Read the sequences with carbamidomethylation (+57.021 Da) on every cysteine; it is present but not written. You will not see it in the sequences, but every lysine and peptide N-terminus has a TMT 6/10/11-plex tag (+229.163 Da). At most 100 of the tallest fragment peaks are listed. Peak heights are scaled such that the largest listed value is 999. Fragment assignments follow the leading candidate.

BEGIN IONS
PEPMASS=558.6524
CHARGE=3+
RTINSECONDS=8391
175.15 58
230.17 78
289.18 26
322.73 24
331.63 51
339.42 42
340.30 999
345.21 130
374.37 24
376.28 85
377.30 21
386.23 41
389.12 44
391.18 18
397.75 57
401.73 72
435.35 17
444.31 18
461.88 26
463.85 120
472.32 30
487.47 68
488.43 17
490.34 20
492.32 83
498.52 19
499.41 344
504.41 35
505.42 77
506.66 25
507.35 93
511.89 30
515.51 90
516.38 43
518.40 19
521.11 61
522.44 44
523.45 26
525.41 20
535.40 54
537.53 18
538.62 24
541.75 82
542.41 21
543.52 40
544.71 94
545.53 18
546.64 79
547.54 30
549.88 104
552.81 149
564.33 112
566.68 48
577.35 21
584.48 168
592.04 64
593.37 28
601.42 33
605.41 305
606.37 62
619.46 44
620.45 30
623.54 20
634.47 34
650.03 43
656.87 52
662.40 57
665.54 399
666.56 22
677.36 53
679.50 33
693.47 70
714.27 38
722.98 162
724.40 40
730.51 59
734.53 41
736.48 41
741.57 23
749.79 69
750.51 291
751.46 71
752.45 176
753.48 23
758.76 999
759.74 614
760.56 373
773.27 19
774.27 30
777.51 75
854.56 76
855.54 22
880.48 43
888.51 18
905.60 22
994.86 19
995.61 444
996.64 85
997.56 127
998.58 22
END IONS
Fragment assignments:
175.15  y1 +R
679.50  y3 +FK
340.30  y3^2
397.75  y4^2 +D
461.88  y5^2 +Q
535.40  y6^2 +F
592.04  y7^2 +L
665.54  y8^2 +F
345.21  b1 +D
492.32  b2 +F
605.41  b3 +L
752.45  b4 +F
880.48  b5 +Q
995.61  b6 +D
750.51  b8^2 +FK
552.81  parent-H2O^3
606.37  b3 iso1
753.48  b4 iso1
996.64  b6 iso1
Proposed sequence: DFLFQDFKR
Chance of being right: 99%
Modifications: only the fixed ones
Formula: C74[13C]8H122N16[15N]2O19
Theoretical neutral mass: 1672.9343 Da
Precursor mass error: +0.7 ppm
Matched intensity: 37%
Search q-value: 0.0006
From protein: Unconventional myosin-Ig (MYO1G, B0I1T2)
Order not shown by the fragments: F7-K8

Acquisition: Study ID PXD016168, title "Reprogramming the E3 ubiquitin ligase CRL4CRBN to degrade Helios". Organism of origin: Homo sapiens. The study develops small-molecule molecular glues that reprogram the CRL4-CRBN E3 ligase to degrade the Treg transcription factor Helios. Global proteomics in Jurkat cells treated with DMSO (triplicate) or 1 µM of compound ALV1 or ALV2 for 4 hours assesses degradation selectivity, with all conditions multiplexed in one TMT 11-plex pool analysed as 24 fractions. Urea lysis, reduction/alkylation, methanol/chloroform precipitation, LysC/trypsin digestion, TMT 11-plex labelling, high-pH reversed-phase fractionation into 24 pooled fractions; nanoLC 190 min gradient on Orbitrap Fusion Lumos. Sample conditions: run type: fraction series; strain: Jurkat; material: cells; health: T-cell acute lymphoblastic leukemia cell line; time: 4 hours; tmt channels: vehicle (DMSO) x3, ALV1 1 µM, ALV2 1 µM; fraction: 24. Enzymatic digestion was performed using trypsin. Note that the data were acquired on Orbitrap Fusion Lumos with CID fragmentation. Low-resolution MS/MS; allow 0.5 m/z on fragment masses.